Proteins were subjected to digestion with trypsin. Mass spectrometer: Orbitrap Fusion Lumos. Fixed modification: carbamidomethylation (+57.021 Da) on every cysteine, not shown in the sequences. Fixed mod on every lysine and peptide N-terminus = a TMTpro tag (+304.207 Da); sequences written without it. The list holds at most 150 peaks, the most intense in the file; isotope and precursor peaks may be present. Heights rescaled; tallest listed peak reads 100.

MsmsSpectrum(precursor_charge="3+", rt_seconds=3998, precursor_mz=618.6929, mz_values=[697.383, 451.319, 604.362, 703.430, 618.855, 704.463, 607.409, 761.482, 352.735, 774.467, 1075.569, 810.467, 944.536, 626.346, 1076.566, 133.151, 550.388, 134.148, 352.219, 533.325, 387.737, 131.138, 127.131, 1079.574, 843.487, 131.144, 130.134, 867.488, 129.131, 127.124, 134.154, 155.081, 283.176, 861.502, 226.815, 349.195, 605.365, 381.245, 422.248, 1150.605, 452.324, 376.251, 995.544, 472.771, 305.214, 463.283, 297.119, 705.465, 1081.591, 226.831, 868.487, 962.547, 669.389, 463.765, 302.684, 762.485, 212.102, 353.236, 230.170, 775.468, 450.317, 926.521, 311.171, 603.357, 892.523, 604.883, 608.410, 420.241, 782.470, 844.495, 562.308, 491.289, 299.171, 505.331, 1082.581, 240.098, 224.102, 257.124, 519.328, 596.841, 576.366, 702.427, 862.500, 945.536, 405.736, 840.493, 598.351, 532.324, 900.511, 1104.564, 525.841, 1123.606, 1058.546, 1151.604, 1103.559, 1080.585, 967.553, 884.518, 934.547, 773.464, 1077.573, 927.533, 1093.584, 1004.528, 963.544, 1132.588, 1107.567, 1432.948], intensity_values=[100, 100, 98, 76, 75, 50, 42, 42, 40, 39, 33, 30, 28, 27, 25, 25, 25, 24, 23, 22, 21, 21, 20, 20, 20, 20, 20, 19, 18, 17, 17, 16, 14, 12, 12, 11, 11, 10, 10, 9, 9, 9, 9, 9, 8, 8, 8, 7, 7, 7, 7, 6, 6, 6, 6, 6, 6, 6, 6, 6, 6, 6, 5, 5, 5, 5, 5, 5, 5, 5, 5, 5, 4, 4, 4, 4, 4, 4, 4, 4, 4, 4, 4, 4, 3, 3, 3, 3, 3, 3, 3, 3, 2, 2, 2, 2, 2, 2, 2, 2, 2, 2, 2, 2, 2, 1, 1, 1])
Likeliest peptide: S(fo)IAVASTMGPGVK
Confidence in the match: 90%
Modifications: formylation on S1
Share of listed intensity explained: 64%
Protein's organism: Bdellovibrio bacteriovorus
Fragment matches: 451.32 -> y1+; 604.36 -> b3+; 703.43 -> b4+; 704.46 -> y4+; 607.41 -> y3+; 761.48 -> y5+; 352.74 -> y4++; 774.47 -> b5+; 1075.57 -> b8-H2O+; 944.54 -> b7-H2O+; 1076.57 -> b8-H2O+ isotope; 133.15 -> reporter; 550.39 -> y2+; 134.15 -> reporter; 533.33 -> b2+; 131.14 -> reporter; 127.13 -> reporter; 843.49 -> b6-H2O+; 131.14 -> reporter; 130.13 -> reporter; 129.13 -> reporter; 127.12 -> reporter; 134.15 -> reporter; 155.08 -> internal GP; 861.50 -> b6+; 605.37 -> b3+ isotope; 381.25 -> y5++; 1150.61 -> b9+; 452.32 -> y1+ isotope; 305.21 -> intact tag; 705.47 -> y4+ isotope; 962.55 -> b7+; 762.49 -> y5+ isotope; 212.10 -> internal GPG; 353.24 -> y4++ isotope; 775.47 -> b5+ isotope; 311.17 -> internal GPGV; 892.52 -> y6+; 608.41 -> y3+ isotope; 420.24 -> b1+; 844.50 -> b6-H2O+ isotope; 505.33 -> a2+; 576.37 -> a3+; 862.50 -> b6+ isotope; 945.54 -> b7-H2O+ isotope; 1151.60 -> b9+ isotope; 934.55 -> a7+; 1077.57 -> b8-H2O+ 2nd isotope; 927.53 -> precursor++; 1093.58 -> b8+; 963.54 -> b7+ isotope; 1132.59 -> b9-H2O+